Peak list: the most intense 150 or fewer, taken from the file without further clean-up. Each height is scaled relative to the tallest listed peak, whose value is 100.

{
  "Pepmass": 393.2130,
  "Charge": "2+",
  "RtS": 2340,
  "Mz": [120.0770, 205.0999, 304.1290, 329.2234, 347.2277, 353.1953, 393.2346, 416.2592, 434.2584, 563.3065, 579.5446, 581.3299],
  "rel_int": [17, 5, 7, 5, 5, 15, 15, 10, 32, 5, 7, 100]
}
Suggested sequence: GFFSSLK, 99%
Mods: none; Elemental formula: C38H56N8O10; Mass error: -0.6 ppm; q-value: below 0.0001; Protein: Endoplasmic reticulum aminopeptidase 1 (Erap1, Q9EQH2); Protein positions: 882-888; Taxon: Mus musculus; Precursor neutral mass: 784.411 Da
Identified fragments:
ion	m/z
y5	581.33
y4	434.26
b2	205.10
y3-18	329.22
y3	347.23

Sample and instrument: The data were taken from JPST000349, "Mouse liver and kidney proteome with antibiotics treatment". The sample material stems from Mus musculus. Liver and kidney membrane fractions (crude and plasma membrane), digested and analysed on a TripleTOF 5600 in information-dependent acquisition mode. Proteolysis: trypsin. Mass spectrometer: TripleTOF 5600.